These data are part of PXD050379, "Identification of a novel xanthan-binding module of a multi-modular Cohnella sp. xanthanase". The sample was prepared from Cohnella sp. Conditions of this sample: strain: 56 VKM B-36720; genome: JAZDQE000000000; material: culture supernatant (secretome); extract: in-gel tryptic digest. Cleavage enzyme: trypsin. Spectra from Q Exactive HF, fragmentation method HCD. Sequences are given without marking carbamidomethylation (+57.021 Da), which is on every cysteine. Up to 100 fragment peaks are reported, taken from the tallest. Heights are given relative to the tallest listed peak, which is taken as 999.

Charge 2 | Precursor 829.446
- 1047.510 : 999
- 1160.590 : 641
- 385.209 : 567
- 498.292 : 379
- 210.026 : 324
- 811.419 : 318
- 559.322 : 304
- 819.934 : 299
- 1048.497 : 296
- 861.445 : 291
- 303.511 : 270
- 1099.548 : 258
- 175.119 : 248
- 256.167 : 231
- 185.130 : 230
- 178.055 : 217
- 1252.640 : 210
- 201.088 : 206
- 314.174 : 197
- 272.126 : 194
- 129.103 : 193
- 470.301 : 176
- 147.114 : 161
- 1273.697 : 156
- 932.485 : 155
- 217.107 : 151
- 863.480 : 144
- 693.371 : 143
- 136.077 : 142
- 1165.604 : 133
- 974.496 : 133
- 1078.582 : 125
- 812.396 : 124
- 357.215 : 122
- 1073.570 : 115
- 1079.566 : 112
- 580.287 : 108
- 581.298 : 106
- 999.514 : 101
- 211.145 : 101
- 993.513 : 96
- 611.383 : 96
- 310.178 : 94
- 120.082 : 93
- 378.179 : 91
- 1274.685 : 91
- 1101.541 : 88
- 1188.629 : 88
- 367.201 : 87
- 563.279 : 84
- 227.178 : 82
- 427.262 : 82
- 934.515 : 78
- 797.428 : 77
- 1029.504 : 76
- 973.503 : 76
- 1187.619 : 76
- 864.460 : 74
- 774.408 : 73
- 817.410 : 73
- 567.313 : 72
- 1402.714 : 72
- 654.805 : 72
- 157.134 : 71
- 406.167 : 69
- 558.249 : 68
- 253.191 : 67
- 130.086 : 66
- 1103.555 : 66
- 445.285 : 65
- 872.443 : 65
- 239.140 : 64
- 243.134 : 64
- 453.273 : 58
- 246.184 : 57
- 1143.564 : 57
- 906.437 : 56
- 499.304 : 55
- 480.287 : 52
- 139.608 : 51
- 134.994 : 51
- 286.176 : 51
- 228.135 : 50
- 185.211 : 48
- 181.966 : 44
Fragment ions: 129.103 y1-H2O, 130.086 y1-NH3, 147.114 y1, 157.134 a2, 185.130 b2, 246.184 y2, 256.167 b3, 272.126 int AAE, 314.174 int AEI, 357.215 a4, 367.201 b4-H2O, 385.209 b4, 445.285 y5, 470.301 a5, 480.287 b5-H2O, 498.292 b5, 611.383 b6, 774.408 y8, 797.428 b8, 861.445 y9, 932.485 y10, 1029.504 y11-H2O, 1047.510 y11, 1143.564 y12-NH3, 1160.590 y12, 1252.640 b13-H2O, 1273.697 y13, 1402.714 y14
Peptide call: LAAEILDASNNTGAAVK - firm, 98%
Elemental formula: C70H120N20O26
Calculated monoisotopic mass: 1656.8683 Da
Explained intensity: 46%
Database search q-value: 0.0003
Observed mass: 1656.877 Da